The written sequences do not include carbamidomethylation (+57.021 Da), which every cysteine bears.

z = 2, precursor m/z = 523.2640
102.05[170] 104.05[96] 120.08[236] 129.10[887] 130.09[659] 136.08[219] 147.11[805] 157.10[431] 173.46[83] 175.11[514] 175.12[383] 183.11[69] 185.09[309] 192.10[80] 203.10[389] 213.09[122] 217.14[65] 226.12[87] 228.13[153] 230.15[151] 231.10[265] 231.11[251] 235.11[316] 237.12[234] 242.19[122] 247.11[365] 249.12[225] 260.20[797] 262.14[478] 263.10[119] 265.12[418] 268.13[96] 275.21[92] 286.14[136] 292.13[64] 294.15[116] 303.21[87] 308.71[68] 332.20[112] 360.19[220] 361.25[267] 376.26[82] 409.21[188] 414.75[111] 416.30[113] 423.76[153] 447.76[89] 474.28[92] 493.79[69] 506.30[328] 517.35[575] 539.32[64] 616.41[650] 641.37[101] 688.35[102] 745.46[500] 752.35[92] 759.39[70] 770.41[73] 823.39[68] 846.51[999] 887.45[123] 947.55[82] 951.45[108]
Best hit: EFETYTKK
Confidence in the match: firm
Modified residues: none
Chemical formula: C48H72N10O16
Precursor error: +0.6 ppm
Intensity explained: 22%
Cleavages seen: 4 of 7
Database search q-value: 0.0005
Measured neutral mass: 1044.513 Da
Explained peaks:
102.05[170] [a1] 104.05[96] [?] 120.08[236] [Imm-F] 129.10[887] [y1-H2O] 130.09[659] [y1-NH3] 136.08[219] [Imm-Y] 147.11[805] [y1] 157.10[431] [?] 173.46[83] [?] 175.11[514] [?] 175.12[383] [?] 183.11[69] [?] 185.09[309] [?] 192.10[80] [?] 203.10[389] [?] 213.09[122] [?] 217.14[65] [?] 226.12[87] [?] 228.13[153] [?] 230.15[151] [?] 231.10[265] [?] 231.11[251] [?] 235.11[316] [?] 237.12[234] [?] 242.19[122] [?] 247.11[365] [?] 249.12[225] [a2] 260.20[797] [?] 262.14[478] [?] 263.10[119] [?] 265.12[418] [?] 268.13[96] [?] 275.21[92] [y2] 286.14[136] [?] 292.13[64] [?] 294.15[116] [?] 303.21[87] [?] 308.71[68] [?] 332.20[112] [?] 360.19[220] [?] 361.25[267] [?] 376.26[82] [y3] 409.21[188] [?] 414.75[111] [?] 416.30[113] [?] 423.76[153] [?] 447.76[89] [?] 474.28[92] [?] 493.79[69] [?] 506.30[328] [?] 517.35[575] [?] 539.32[64] [y4] 616.41[650] [?] 641.37[101] [?] 688.35[102] [?] 745.46[500] [?] 752.35[92] [?] 759.39[70] [?] 770.41[73] [?] 823.39[68] [?] 846.51[999] [?] 887.45[123] [?] 947.55[82] [?] 951.45[108] [?]

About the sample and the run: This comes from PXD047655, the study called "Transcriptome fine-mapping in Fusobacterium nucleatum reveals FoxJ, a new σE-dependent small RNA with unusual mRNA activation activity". In terms of species, the sample is from Fusobacterium nucleatum subsp. nucleatum ATCC 23726. Experimental condition: strain: ATCC 23726; material: cells; genome: NZ_CP028109.1. Cleavage enzyme: trypsin. Instrument: Orbitrap Fusion, HCD.